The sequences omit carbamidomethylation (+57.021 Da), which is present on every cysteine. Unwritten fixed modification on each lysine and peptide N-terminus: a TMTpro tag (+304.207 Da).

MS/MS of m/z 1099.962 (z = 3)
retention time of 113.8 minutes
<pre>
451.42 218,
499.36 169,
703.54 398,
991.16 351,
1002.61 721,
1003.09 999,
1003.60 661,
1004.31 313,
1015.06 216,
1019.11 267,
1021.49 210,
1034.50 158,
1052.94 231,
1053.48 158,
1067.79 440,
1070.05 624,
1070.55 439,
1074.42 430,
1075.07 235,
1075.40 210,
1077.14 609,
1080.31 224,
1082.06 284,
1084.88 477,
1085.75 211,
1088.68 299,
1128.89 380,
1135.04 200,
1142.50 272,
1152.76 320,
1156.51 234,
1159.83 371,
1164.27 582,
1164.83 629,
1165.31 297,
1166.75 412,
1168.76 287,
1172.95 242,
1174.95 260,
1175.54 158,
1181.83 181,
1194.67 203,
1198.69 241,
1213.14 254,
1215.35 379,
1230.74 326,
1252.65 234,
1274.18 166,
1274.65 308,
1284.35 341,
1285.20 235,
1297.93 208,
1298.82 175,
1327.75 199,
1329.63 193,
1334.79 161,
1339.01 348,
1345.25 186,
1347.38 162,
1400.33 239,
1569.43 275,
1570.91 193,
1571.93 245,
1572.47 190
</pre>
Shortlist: unassigned

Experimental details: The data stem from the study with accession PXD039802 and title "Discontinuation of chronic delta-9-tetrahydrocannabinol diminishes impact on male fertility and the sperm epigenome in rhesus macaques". Taxon: Macaca mulatta. Recorded for this sample: run type: fraction series; material: seminal fluid; mixed conditions: pre-THC, moderate THC, heavy THC and post-discontinuation samples plus pooled reference. Enzymatic digestion was performed using trypsin. Which instrument? Orbitrap Fusion. Expect fragment mass errors of up to 0.5 m/z.